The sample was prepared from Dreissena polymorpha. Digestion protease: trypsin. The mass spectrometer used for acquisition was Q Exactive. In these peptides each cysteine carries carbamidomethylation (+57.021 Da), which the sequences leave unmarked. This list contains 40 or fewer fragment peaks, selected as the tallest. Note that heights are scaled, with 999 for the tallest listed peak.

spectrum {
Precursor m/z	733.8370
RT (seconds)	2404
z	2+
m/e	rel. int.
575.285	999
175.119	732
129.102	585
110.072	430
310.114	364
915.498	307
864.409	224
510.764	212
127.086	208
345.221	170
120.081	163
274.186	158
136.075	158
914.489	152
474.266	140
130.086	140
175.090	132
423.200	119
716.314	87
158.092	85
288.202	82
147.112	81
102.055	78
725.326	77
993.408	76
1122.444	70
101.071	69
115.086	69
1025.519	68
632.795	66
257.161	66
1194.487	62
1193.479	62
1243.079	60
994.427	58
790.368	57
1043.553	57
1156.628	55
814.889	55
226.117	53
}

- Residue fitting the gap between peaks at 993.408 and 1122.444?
  The distance between the peaks is 129.036, which fits the residue mass of glutamate (E), 129.043.

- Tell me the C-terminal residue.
  That is arginine (R).

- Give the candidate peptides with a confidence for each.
  AMDERNFEEAVR (0.99)

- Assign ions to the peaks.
  102.055 immonium E, 120.081 immonium F, 158.092 y1-NH3, 175.090 a2, 175.119 y1, 257.161 y2-NH3, 274.186 y2, 345.221 y3, 474.266 y4, 510.764 y8++, 575.285 y9++, 632.795 y10++, 725.326 prec-NH3++, 864.409 y7, 993.408 b8, 1122.444 b9, 1193.479 b10, 1194.487 b10 iso1

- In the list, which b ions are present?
  b8, b9 and b10.

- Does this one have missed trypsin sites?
  1, after R5.

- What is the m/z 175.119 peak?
  m/z 175.119 is identified as y1, representing the last residue (R), charge 1+.

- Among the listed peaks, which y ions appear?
  y1, y2, y3, y4, y7, y8, y9 and y10.